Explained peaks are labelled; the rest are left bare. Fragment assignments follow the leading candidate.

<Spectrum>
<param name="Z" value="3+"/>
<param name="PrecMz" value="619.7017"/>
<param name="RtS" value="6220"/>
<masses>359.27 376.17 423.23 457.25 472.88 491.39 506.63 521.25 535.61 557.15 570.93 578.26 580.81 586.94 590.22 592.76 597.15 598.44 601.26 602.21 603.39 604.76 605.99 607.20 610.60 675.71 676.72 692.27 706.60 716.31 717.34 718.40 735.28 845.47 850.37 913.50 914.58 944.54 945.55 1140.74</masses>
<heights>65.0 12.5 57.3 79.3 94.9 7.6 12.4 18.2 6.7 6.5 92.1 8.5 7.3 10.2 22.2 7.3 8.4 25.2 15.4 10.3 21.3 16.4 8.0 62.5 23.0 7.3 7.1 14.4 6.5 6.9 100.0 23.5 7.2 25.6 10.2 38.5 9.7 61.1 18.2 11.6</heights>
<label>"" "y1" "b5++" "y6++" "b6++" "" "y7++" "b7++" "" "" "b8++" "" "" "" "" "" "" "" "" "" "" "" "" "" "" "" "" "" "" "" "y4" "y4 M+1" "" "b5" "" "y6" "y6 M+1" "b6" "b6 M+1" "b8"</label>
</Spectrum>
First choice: (tmt)-FNALK(ac)VPVPEDK(tmt) (prob. 99%)
Calculated mass: 1856.0813 Da | Backbone bonds with an ion: 5 of 11 | Taxon: Homo sapiens | Measured neutral mass: 1856.083 Da | Stretches of unproven order: F1-K5, P9-D11

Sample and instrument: The sample was obtained from Homo sapiens. Experimental condition: material: cells; health: high grade serous ovarian cancer; extract: acetyl-lysine peptide enrichment (acetylome); multiplexed conditions: cell line pairs (platinum-sensitive and resistant), carboplatin 8 h, 24 h or vehicle, plus bridge channel. Digestion enzyme: trypsin. MS instrument: Orbitrap Fusion | fragmentation: CID. Fragment tolerance: 0.5 m/z.